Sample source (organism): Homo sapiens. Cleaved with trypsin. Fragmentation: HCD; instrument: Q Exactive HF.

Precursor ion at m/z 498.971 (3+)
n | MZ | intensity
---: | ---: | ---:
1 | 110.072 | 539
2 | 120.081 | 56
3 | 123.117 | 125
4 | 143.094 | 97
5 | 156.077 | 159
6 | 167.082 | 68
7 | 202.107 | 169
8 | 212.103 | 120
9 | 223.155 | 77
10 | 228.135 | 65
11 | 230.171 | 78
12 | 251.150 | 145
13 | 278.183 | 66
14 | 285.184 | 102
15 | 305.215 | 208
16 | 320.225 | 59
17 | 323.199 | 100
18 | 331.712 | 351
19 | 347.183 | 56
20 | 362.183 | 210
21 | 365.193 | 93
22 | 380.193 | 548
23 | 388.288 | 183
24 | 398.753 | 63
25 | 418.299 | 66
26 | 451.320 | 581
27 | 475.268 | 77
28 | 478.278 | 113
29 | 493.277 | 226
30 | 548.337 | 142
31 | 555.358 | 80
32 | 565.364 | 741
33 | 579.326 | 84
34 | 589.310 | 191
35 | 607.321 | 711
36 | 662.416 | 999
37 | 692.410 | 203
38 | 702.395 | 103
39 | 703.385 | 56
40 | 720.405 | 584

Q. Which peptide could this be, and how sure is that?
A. ELHINLIPNK(tmtpro)
Probability: 0.99
Next best: -

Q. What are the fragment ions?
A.
ion	m/z
immonium H	110.07
int(PN)	212.10
int(LH-CO)	223.16
int(IN)	228.14
int(LH)	251.15
tag ion	305.22
y_3-NH3^2	323.20
y_3^2	331.71
b_3-H2O	362.18
int(HIN)	365.19
b_3	380.19
y_1	451.32
b_4-H2O	475.27
int(LHIN)	478.28
b_4	493.28
y_2-NH3	548.34
y_2	565.36
a_5	579.33
b_5-H2O	589.31
b_5	607.32
y_3	662.42
a_6	692.41
b_6-H2O	702.40
b_6	720.41

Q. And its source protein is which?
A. Heat shock protein HSP 90-alpha A2 (HSP90AA2P, Q14568), residues 75 to 84 (shared; other genes: 1).